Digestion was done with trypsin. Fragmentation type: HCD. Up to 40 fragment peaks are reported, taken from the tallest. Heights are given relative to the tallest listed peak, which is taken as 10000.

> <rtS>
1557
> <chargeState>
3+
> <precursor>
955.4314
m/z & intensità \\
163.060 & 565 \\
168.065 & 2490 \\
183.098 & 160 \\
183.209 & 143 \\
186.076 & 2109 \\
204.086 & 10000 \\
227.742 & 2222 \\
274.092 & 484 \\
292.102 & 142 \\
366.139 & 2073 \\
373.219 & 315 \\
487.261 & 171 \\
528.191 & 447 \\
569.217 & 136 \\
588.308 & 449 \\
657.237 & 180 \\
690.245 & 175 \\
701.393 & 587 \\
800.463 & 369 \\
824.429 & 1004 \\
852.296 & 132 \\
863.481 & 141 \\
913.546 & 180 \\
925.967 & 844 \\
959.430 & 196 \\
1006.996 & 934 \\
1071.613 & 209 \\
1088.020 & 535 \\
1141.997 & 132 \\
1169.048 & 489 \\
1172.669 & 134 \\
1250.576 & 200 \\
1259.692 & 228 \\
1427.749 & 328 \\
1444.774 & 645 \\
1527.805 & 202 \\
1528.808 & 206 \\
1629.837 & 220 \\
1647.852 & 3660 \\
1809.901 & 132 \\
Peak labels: 373.219 (y3 +PTR), 487.261 (y4 +N), 588.308 (y5 +T), 701.393 (y6 +I), 800.463 (y7 +V), 913.546 (y8 +L), 1071.613 (y10 +GT), 1172.669 (y11 +T), 1259.692 (y12 +S), 168.065 (HexNAc-2H2O oxonium), 186.076 (HexNAc-H2O oxonium), 204.086 (HexNAc oxonium), 366.139 (HexHexNAc oxonium), 528.191 (Hex2HexNAc oxonium), 824.429 (Y1++), 925.967 (Y2++), 1006.996 (Y3++), 1088.020 (Y4++), 1169.048 (Y5++), 1444.774 (Y0), 1647.852 (Y1)
Peptide: ANSTGTLVITNPTR, glycosylated (about 1420 Da of glycan, composition uncertain) [90%]
Precursor neutral mass: 2863.272 Da